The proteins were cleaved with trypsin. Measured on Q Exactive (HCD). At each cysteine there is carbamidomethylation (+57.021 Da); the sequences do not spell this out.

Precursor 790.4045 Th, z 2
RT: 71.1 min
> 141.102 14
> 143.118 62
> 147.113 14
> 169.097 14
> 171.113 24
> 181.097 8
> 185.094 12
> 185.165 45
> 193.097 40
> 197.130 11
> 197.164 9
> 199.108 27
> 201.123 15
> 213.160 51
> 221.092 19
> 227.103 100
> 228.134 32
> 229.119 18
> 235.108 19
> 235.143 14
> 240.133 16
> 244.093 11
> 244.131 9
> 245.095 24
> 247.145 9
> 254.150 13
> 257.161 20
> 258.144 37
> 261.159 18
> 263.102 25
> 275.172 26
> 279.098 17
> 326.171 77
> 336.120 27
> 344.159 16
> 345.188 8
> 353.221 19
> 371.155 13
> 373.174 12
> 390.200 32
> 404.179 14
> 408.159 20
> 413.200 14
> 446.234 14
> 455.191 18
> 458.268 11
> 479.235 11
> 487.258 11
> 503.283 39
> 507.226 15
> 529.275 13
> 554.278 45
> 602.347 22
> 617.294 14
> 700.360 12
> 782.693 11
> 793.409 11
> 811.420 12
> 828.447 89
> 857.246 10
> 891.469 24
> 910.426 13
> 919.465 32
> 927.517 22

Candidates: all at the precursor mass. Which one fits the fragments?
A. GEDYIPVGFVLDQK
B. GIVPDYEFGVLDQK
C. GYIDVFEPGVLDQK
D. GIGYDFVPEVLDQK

GIGYDFVPEVLDQK, choice D.

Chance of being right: 99%
Labelled peaks:
143.118  a2
147.113  y1
171.113  b2
228.134  b3
257.161  y2-H2O
258.144  y2-NH3
275.172  y2
326.171  VPE internal
336.120  GYD internal
373.174  y3-NH3
390.200  y3
503.283  y4
554.278  PEVLD internal
602.347  y5
811.420  y7-NH3
828.447  y7
927.517  y8